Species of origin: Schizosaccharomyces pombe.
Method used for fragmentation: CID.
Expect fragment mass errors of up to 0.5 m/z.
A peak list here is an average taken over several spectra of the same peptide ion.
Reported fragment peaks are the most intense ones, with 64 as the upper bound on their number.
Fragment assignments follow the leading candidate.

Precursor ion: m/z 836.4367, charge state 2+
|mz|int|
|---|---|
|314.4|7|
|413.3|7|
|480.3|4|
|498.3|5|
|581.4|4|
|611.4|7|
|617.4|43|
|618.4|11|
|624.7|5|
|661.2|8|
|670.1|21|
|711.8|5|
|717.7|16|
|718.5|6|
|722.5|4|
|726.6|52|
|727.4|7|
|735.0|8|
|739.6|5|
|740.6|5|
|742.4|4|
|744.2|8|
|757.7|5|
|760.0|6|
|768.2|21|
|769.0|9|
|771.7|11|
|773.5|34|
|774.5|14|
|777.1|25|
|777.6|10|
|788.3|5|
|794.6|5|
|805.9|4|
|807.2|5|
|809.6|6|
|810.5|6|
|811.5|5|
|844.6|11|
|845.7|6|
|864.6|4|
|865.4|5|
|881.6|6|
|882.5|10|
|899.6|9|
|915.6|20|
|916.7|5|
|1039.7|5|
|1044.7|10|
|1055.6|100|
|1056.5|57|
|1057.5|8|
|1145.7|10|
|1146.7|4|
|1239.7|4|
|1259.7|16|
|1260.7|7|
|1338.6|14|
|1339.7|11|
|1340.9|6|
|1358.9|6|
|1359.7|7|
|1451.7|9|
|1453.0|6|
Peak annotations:
413.3,b4
611.4,b6-NH3
617.4,y6
618.4,y6 iso1
670.1,b13²⁺
726.6,b14²⁺
735.0,y14-H2O²⁺
744.2,y14²⁺
773.5,y7
774.5,y7 iso1
777.1,b15²⁺
844.6,y8
845.7,y8 iso1
881.6,b9-H2O
882.5,b9-NH3
899.6,b9
915.6,y9
916.7,y9 iso1
1044.7,y10
1055.6,b10
1056.5,b10 iso1
1145.7,y11
1146.7,y11 iso1
1239.7,b12
1259.7,y12
1260.7,y12 iso1
1338.6,b13
1339.7,b13 iso1
1358.9,y13
1451.7,b14
Peptide call: NAQVNTEAARPSVITT [0.99]
Chemical formula: C69H118N22O26
Theoretical neutral mass: 1670.8588 Da
Bond coverage: 13 of 15
Protein match: PWWP domain-containing protein 3 (pdp3, Q09842)
Protein positions: 392-407
Residues whose order the peaks leave open: N1-A2, P11-S12